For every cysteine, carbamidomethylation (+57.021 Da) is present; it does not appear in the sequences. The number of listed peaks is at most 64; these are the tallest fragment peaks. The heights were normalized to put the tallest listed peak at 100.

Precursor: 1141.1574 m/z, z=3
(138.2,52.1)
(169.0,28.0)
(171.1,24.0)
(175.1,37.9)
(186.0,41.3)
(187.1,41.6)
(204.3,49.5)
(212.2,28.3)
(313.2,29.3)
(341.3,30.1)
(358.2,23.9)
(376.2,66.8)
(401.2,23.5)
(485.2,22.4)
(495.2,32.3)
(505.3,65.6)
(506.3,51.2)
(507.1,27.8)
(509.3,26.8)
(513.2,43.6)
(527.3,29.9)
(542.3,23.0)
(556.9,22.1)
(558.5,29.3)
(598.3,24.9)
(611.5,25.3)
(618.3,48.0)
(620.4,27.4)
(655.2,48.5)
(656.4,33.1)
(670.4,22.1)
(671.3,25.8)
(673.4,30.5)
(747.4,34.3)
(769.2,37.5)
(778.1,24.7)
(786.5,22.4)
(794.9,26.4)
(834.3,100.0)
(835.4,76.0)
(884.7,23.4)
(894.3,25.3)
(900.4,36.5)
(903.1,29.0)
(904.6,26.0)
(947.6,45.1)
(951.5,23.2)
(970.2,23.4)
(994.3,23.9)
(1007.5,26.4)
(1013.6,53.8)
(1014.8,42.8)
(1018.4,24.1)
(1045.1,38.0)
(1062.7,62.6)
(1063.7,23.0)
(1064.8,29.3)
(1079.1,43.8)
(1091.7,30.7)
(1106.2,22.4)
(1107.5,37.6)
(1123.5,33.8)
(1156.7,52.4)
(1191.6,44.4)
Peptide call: DSQQTLINIPSLNDS[+79.9663]DS[+79.9663]EIEDISEIESNR
P(correct): 65%
Lower-ranked matches: DSQQTLINIPS[+79.9663]LNDSDS[+79.9663]EIEDISEIESNR (20%); DSQQTLINIPS[+79.9663]LNDS[+79.9663]DSEIEDISEIESNR (15%)
The site of the modification is ambiguous.
Organism: Homo sapiens
Neutral mass: 3420.450 Da
Fragment assignments, taking the likeliest candidate: y1 at 175.1 | y3-H2O at 358.2 | y3 at 376.2 | y4 at 505.3 | b5-H2O at 542.3 | y5 at 618.3 | b6 at 673.4 | y6 at 747.4 | b7 at 786.5 | y7 at 834.3 | b8 at 900.4 | y8 at 947.6 | y17-H3PO4++ at 1007.5 | b9 at 1013.6 | y9 at 1062.7 | y9 isotope at 1063.7 | y19++ at 1156.7 | y10 at 1191.6

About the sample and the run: The sample derives from Homo sapiens. Sample conditions: material: fresh frozen brain tissue; clinical group: normal brain. Instrument for these spectra: Orbitrap Fusion Lumos. Expect fragment mass errors of up to 0.5 m/z.